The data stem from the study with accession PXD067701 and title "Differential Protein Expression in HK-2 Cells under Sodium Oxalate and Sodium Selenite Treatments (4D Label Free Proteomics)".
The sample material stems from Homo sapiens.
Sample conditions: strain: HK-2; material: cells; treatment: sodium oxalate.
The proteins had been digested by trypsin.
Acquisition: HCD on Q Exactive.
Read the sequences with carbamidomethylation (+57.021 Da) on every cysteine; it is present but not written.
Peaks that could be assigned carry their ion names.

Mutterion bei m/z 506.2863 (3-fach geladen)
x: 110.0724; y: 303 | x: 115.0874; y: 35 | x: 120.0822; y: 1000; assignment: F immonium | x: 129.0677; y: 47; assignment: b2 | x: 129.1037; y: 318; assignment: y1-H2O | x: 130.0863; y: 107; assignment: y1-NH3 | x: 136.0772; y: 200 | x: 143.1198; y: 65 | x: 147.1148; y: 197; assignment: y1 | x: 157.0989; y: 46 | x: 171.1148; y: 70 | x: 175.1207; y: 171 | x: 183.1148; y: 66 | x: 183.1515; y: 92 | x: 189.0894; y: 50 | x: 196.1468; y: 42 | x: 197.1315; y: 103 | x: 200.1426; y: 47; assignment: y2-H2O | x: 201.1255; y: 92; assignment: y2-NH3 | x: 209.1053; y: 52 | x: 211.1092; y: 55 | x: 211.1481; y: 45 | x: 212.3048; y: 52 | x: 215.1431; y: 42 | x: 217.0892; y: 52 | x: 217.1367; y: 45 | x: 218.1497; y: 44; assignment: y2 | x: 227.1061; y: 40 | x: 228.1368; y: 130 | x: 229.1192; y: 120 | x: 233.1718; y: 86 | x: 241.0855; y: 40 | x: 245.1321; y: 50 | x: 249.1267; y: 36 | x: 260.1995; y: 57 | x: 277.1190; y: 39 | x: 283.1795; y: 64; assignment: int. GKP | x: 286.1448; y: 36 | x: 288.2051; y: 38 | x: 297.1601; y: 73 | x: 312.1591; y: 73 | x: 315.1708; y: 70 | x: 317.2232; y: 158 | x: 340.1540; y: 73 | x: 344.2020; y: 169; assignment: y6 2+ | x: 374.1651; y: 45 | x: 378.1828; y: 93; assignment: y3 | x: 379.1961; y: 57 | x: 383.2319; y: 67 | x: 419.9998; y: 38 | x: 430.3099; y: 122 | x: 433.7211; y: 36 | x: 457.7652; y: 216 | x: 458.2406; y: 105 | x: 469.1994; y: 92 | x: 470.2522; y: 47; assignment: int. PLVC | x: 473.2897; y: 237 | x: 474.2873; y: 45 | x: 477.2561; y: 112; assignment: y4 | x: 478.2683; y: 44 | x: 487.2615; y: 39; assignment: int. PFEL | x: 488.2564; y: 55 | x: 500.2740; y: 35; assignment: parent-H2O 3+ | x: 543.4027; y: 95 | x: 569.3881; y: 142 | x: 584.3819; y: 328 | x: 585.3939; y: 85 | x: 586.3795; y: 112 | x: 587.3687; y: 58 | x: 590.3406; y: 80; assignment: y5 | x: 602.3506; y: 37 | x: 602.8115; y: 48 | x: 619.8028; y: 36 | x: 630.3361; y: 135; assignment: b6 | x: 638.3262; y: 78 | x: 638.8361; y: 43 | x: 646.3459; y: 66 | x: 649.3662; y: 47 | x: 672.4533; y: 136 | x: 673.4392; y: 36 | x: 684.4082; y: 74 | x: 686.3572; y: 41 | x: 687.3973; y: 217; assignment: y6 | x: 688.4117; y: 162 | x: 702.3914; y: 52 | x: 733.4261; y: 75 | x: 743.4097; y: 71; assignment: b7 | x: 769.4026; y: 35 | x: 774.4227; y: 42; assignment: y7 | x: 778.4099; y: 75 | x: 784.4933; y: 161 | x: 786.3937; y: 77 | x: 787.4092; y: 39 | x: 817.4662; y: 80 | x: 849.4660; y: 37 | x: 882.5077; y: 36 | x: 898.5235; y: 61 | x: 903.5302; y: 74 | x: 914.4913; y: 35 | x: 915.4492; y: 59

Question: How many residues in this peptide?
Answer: Residue count: 14.

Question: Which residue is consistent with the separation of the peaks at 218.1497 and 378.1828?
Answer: Taking the difference yields 160.0331, in agreement with cysteine (C) with carbamidomethylation, residue mass 160.0306.

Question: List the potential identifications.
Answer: AGKPFELSPLVCAK (0.99)

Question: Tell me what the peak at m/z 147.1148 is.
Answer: m/z 147.1148 is y1: the last residue (K), charge 1+.